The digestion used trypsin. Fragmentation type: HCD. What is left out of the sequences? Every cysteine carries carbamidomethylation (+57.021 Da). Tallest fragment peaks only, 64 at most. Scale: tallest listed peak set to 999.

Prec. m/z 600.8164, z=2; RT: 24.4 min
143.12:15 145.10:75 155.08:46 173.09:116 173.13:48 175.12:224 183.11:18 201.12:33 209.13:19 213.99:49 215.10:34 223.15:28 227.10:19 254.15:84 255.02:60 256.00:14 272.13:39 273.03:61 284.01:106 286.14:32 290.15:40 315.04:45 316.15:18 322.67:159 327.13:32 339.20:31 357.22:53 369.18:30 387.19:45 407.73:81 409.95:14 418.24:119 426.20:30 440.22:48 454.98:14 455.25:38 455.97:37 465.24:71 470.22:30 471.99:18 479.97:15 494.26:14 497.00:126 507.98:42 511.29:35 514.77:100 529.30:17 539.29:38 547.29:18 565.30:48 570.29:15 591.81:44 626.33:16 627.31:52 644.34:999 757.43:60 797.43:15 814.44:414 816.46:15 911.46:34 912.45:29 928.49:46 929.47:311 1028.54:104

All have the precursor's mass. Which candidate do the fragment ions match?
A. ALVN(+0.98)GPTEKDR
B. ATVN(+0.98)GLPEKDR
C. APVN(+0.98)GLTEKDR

Candidate B. Looking at matched b and y ions, we get 5 for A, 16 for B and 6 for C.

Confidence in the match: 0.99
Annotation: a2 (145.10); b2-H2O (155.08); b2 (173.09); TV-CO internal (173.13); y1 (175.12); TV-H2O internal (183.11); TV internal (201.12); VN(+0.98) internal (215.10); PE internal (227.10); b3-H2O (254.15); VN(+0.98)G internal (272.13); N(+0.98)GL internal (286.14); y2 (290.15); TVN(+0.98) internal (316.15); y5 2+ (322.67); b4-H2O (369.18); b4 (387.19); y7 2+ (407.73); y3 (418.24); b5-H2O (426.20); y8 2+ (465.24); PEKD internal (470.22); y9 2+ (514.77); b6-H2O (539.29); y4 (547.29); y10 2+ (565.30); p-H2O 2+ (591.81); y5-H2O (626.33); y5-NH3 (627.31); y5 (644.34); y6 (757.43); y7 (814.44); y8-H2O (911.46); y8-NH3 (912.45); y8 (929.47); y9 (1028.54)